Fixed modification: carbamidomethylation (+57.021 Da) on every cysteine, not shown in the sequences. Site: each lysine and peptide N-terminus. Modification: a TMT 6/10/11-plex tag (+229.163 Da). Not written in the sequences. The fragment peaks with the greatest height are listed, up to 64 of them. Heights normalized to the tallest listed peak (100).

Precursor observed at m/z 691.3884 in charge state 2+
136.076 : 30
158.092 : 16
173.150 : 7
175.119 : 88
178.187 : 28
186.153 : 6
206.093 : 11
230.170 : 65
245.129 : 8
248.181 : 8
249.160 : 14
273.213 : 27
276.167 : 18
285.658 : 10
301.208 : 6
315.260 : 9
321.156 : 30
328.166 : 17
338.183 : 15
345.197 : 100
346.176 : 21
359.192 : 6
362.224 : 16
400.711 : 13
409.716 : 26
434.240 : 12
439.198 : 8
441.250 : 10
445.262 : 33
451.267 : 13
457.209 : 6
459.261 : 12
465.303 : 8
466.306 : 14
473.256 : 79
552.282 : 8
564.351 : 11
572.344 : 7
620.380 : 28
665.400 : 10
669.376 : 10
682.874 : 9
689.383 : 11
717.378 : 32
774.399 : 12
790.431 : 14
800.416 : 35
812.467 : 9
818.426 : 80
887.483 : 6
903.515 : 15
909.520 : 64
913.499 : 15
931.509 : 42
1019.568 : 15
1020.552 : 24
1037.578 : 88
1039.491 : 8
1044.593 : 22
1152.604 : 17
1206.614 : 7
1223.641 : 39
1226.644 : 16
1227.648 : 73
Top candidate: DQPFTILYR
Match confidence: very strong, 99%
Modifications: only the fixed ones
Molecular formula: C62[13C]4H101N14[15N]O17
Monoisotopic mass: 1380.7604 Da
Precursor error: +1.3 ppm
Matched intensity: 69%
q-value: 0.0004
Source protein: Fibulin-5 (FBLN5, Q9UBX5)
Precursor neutral mass: 1380.762 Da
Residues whose order the peaks leave open: none
Peak labels: y1 (175.119), y2 (338.183), y3 (451.267), y4 (564.351), y5 (665.400), y6 (812.467), y7 (909.520), y8 (1037.578), b1 (345.197), b2 (473.256), b4 (717.378), b5 (818.426), b6 (931.509), b7 (1044.593), y1-NH3 (158.092), y2-NH3 (321.156), y3-NH3 (434.240), y8-H2O (1019.568), y8-NH3 (1020.552), b5-H2O (800.416), b6-H2O (913.499), a2 (445.262), a4 (689.383), a5 (790.431), a6 (903.515), prec-NH3^2 (682.874), int. PF (245.129), int. PFT-H2O (328.166), int. PFT (346.176), int. PFTI (459.261), int. PFTIL (572.344), imm Y (136.076), cleaved tag (230.170)

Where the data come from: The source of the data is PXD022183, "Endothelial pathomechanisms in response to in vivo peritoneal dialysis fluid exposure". In terms of species, the sample is from Homo sapiens. The study examines how exposure to conventional glucose-based peritoneal dialysis fluid changes the proteome of peritoneal vascular endothelium. Omental arterioles were micro-dissected from biopsies of children on peritoneal dialysis and of age-matched controls with normal renal function, then compared by TMT multiplexed proteomics; a parallel in vitro endothelial cell model tested dialysis fluid with and without alanyl-glutamine. The peptides result from digestion with trypsin. Spectra were recorded on Q Exactive using HCD fragmentation.